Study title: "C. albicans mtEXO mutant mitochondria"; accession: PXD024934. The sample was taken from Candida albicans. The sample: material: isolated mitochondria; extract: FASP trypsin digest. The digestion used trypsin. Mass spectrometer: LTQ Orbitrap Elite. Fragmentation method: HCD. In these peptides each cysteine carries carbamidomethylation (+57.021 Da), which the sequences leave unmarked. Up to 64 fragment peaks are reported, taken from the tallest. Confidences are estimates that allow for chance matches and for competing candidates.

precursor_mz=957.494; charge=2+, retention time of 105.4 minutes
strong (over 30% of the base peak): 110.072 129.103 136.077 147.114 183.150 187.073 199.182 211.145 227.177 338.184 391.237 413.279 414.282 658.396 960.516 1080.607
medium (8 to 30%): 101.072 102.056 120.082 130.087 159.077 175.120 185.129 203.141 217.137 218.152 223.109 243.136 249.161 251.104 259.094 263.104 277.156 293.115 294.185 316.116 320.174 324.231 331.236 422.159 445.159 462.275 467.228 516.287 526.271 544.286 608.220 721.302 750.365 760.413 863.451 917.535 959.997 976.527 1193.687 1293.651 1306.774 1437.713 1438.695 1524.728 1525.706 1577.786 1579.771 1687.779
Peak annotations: y1 = 147.114; y2 = 218.152; y3 = 331.236; y8 = 917.535; y9 = 1080.607; y10 = 1193.687; y11 = 1306.774; b2 = 187.073; b3 = 316.116; b4 = 445.159; b5 = 608.220; b6 = 721.302; y1-H2O = 129.103; y1-NH3 = 130.087; a2 = 159.077; EEY internal = 422.159; immonium E = 102.056; immonium Y = 136.077
Best hit: GEEEYLLYTDKEILAK
Probability correct: 0.99
Close rivals: -
PTMs: none
Molecular formula: C87H136N18O30
Monoisotopic mass: 1912.9670 Da
Share of listed intensity explained: 31%
Bond coverage: 10 of 15
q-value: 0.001
Termini: one end was not made by the enzyme